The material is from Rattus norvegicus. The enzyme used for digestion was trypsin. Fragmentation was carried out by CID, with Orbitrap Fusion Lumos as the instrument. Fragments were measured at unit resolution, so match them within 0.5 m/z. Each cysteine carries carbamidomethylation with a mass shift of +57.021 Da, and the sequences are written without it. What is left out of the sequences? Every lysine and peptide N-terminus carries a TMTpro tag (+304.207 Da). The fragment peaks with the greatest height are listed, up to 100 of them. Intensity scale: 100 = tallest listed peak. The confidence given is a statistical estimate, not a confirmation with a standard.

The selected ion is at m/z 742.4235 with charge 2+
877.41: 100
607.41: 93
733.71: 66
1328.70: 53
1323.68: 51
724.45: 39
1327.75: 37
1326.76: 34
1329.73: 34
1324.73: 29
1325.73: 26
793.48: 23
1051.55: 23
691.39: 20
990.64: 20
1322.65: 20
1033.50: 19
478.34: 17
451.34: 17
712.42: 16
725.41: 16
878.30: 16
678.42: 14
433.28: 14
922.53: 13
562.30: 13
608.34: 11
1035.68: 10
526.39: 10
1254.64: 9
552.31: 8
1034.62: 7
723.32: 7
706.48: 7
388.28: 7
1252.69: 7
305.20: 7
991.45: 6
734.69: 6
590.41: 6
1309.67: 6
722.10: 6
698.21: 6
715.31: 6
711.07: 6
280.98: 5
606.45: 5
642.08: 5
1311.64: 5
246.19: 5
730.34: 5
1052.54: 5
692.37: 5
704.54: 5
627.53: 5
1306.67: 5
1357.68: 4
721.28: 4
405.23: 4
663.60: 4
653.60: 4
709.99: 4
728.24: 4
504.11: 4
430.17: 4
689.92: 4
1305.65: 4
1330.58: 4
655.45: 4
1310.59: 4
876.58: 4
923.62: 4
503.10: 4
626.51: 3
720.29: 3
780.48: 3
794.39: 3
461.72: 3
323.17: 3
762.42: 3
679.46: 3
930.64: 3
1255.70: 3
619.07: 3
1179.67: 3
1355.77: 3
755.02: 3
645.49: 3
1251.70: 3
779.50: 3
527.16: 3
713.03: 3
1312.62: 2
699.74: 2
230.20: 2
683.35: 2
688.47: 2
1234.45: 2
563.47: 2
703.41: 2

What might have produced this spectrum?
QEEADRK, 99%

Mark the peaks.
451.34 y1; 607.41 y2; 793.48 y4; 922.53 y5; 461.72 y5^2; 1051.55 y6; 526.39 y6^2; 433.28 b1; 562.30 b2; 691.39 b3; 762.42 b4; 877.41 b5; 1033.50 b6; 590.41 y2-17; 405.23 a1; 733.71 precursor-18^2; 563.47 b2 13C; 608.34 y2 13C; 692.37 b3 13C; 794.39 y4 13C; 878.30 b5 13C; 923.62 y5 13C; 1052.54 y6 13C

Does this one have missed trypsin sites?
After R6; 1 in total.

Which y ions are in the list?
y1, y2, y4, y5 and y6.

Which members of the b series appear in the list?
b1, b2, b3, b4, b5 and b6.